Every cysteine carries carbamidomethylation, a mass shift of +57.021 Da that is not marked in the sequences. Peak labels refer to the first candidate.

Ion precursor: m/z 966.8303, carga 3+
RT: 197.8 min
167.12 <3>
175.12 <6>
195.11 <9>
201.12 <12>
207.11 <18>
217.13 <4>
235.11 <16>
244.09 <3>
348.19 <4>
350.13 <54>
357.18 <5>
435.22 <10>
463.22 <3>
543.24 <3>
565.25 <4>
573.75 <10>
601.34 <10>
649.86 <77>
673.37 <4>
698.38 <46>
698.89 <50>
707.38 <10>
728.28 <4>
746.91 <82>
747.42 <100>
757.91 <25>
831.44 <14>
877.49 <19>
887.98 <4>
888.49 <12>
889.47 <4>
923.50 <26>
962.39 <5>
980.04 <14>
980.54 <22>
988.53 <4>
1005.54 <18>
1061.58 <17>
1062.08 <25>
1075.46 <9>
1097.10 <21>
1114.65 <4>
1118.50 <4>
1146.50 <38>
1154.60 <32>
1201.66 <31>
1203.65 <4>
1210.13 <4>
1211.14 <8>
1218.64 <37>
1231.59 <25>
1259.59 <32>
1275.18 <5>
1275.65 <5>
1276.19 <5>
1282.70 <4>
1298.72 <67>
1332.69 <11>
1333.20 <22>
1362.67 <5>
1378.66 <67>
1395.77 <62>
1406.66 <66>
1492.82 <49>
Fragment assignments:
167.12  PP-CO internal
175.12  y1
195.11  PP internal
207.11  a2
235.11  b2
348.19  AYI internal
350.13  b3
357.18  DIQ internal
435.22  a4
463.22  b4
601.34  y12^2
649.86  y13^2
698.38  y14^2
698.89  y14^2 13C
707.38  y7
728.28  b6
746.91  y15^2
747.42  y15^2 13C
877.49  y9
962.39  b8
988.53  y10-NH3
1005.54  y10
1075.46  b9
1146.50  b10
1154.60  y22^2
1201.66  y12
1210.13  y23-NH3^2
1218.64  y23^2
1231.59  a11
1259.59  b11
1275.18  y24^2
1298.72  y13
1332.69  y25^2
1378.66  a12
1395.77  y14
1406.66  b12
1492.82  y15
Peptide matches:
  YADIQDAYIAIFPPPPVQGLGTIGGFR plus a sodium ion in place of a proton (+21.982 Da), site not determined: 90%
Protein: Efflux pump membrane transporter (mexF, Q9I0Y8)
Residues: 664-690
Taxon: Pseudomonas aeruginosa
Neutral mass: 2897.469 Da

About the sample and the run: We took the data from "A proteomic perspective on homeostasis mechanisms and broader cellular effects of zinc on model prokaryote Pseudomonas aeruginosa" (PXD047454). Sample origin: Pseudomonas aeruginosa PAO1. The sample: material: cells; medium: M9 minimal medium; time: 16 h (mid-log phase). Proteins were subjected to digestion with trypsin. Instrument for these spectra: Q Exactive.